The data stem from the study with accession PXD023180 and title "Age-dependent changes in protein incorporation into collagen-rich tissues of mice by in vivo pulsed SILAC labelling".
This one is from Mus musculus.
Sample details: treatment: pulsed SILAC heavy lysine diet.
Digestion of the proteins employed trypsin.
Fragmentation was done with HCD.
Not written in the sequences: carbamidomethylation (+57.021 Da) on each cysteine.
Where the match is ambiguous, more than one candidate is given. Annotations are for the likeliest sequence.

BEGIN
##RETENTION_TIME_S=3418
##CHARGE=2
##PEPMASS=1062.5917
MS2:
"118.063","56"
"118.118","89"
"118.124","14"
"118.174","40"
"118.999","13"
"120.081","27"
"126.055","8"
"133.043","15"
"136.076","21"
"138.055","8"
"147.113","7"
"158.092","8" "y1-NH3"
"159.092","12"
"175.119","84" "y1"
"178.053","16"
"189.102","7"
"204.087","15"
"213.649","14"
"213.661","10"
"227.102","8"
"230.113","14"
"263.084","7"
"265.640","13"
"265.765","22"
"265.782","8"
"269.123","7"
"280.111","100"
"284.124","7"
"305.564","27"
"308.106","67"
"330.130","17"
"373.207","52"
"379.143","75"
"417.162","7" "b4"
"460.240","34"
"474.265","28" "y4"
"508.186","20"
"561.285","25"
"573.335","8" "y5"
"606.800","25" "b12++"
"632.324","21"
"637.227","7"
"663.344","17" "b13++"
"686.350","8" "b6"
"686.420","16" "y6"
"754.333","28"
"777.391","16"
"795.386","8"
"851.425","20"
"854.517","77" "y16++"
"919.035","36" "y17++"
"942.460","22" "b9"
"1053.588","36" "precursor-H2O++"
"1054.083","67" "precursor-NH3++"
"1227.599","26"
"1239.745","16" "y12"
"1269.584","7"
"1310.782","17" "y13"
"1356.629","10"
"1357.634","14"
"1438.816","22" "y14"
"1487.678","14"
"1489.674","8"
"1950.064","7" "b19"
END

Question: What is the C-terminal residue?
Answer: It is arginine (R).

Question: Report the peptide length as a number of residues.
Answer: 20 residues in total.

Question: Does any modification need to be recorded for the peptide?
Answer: None.

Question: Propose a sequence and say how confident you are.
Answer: ASEELRQAGAQALILVGLER (almost certain)

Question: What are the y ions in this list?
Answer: y1, y4, y5, y6, y12, y13, y14, y16 and y17.

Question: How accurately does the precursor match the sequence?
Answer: A theoretical m/z of 1062.5922 puts the error at -0.5 ppm.

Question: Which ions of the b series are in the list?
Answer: b4, b6, b9, b12, b13 and b19.

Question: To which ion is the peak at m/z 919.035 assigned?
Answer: m/z 919.035 is y17++: the last 17 residues (ELRQAGAQALILVGLER), charge 2+.